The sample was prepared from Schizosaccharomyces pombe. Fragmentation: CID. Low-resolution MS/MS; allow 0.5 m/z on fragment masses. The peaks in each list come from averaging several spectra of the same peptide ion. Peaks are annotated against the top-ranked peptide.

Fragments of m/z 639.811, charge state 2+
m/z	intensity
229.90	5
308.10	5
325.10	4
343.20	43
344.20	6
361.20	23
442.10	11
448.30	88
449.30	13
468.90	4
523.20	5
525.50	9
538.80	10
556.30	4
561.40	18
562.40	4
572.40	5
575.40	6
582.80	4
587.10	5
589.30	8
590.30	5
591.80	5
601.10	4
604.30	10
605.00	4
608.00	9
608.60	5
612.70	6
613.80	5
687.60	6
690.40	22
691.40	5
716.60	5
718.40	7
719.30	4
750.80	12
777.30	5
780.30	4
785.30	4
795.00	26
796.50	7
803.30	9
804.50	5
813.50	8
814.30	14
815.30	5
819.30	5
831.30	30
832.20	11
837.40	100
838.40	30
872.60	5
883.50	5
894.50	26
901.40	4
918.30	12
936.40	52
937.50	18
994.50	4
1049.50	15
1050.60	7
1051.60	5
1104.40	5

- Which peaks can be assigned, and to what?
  {"y2+ +WR": 361.20, "y3+ +S": 448.30, "y4+ +I": 561.40, "y5+ +E": 690.40, "y6+ +M(+15.99)": 837.40, "y7+ +V": 936.40, "y7++": 468.90, "y8+ +L": 1049.50, "y8++": 525.50, "y9++ +D": 582.80, "b2+ +ND": 229.90, "b3+ +L": 343.20, "b4+ +V": 442.10, "b5+ +M(+15.99)": 589.30, "b6+ +E": 718.40, "b7+ +I": 831.30, "b8+ +S": 918.30, "b9+ +W": 1104.40, "y6-H2O+": 819.30, "b3-H2O+": 325.10, "b7-H2O+": 813.50, "b7-NH3+": 814.30, "b8-NH3+": 901.40, "a7+": 803.30, "y3+ 13C": 449.30, "y4+ 13C": 562.40, "y5+ 13C": 691.40, "b7-NH3+ 13C": 815.30, "b7+ 13C": 832.20, "y6+ 13C": 838.40, "y7+ 13C": 937.50, "y8+ 13C": 1050.60}

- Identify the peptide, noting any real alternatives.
  NDLVM(+15.99)EISWR [almost certain]

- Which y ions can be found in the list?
  y2, y3, y4, y5, y6, y7, y8 and y9.